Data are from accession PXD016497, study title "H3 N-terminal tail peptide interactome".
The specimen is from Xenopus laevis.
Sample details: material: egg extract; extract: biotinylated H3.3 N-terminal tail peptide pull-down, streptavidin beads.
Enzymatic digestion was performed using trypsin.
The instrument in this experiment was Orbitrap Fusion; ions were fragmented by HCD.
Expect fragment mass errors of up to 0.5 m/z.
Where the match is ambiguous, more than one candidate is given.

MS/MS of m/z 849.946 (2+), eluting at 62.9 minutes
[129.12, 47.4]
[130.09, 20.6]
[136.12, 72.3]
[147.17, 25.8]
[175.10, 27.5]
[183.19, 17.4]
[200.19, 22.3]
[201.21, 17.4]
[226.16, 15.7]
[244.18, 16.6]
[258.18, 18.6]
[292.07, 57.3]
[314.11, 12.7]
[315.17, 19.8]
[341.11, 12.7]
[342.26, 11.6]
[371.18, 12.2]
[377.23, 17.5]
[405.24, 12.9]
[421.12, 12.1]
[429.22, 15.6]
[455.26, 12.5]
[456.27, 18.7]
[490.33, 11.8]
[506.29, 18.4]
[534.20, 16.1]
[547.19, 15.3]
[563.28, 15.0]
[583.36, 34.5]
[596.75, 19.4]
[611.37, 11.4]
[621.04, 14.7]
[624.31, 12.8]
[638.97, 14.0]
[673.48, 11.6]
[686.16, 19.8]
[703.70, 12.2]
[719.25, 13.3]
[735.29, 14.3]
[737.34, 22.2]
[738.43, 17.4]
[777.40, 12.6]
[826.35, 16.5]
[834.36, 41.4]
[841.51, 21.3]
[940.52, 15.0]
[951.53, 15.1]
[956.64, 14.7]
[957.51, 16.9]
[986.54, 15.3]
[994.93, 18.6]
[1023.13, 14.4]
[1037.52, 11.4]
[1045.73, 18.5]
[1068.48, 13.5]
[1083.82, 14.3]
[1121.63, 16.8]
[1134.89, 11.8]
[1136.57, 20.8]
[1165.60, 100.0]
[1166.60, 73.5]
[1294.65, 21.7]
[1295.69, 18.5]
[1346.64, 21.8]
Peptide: AGYLEPEIFHLNPAK (99%)
Modifications: none
Matched intensity: 45%
Protein: Carnitine O-palmitoyltransferase 2, mitochondrial (cpt2, Q7ZXE1)
Protein positions: 170-184
Taxon: Xenopus laevis
Observed mass: 1697.877 Da
Identified fragments:
b2 or y1-18 129.12
Y immonium 136.12
y1 147.17
y2-18 200.19
b3 292.07
y3 315.17
a4 377.23
b4 405.24
y4 429.22
a5 506.29
b5 534.20
y10^2 583.36
y7 826.35
y9 1068.48
y10 1165.60
y10 13C 1166.60
y11 1294.65
y11 13C 1295.69